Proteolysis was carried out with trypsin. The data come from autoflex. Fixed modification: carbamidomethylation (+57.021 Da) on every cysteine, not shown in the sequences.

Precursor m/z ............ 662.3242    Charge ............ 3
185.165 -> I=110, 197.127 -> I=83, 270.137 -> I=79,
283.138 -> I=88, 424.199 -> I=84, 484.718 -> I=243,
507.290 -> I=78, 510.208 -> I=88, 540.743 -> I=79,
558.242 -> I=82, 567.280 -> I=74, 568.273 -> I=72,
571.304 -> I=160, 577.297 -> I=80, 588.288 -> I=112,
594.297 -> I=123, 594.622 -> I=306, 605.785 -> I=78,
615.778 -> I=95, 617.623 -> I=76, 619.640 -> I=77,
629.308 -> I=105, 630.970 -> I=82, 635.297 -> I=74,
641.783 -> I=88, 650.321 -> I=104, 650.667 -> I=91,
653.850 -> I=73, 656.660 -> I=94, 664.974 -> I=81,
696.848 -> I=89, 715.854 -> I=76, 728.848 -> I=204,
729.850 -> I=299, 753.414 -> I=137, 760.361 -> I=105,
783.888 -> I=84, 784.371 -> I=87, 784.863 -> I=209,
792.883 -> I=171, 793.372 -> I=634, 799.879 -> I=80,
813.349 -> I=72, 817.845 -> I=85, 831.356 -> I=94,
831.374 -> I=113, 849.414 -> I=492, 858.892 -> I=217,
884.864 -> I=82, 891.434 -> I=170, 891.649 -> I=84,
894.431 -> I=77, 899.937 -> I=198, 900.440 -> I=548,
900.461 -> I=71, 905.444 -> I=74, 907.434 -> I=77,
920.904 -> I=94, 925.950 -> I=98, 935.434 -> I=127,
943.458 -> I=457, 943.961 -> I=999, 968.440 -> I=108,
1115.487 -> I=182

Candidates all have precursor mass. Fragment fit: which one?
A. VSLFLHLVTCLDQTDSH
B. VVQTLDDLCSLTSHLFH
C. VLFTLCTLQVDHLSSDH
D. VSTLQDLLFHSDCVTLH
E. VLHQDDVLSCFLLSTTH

Chosen: D (VSTLQDLLFHSDCVTLH). In terms of matched b and y ions, the counts are 2 for A, 1 for B, 2 for C, 11 for D and 2 for E.

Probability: 99%
Peak assignments: 484.718 -> y8(2+), 558.242 -> y9(2+), 605.785 -> y10-H2O(2+), 629.308 -> y5, 656.660 -> parent-NH3(3+), 728.848 -> y12(2+), 784.371 -> y13-NH3(2+), 792.883 -> y13(2+), 799.879 -> b14-NH3(2+), 813.349 -> y7-H2O, 831.374 -> y7, 849.414 -> y14(2+), 891.434 -> y15-NH3(2+), 899.937 -> y15(2+), 943.458 -> y16(2+), 943.961 -> y16(2+) isotope, 968.440 -> y8, 1115.487 -> y9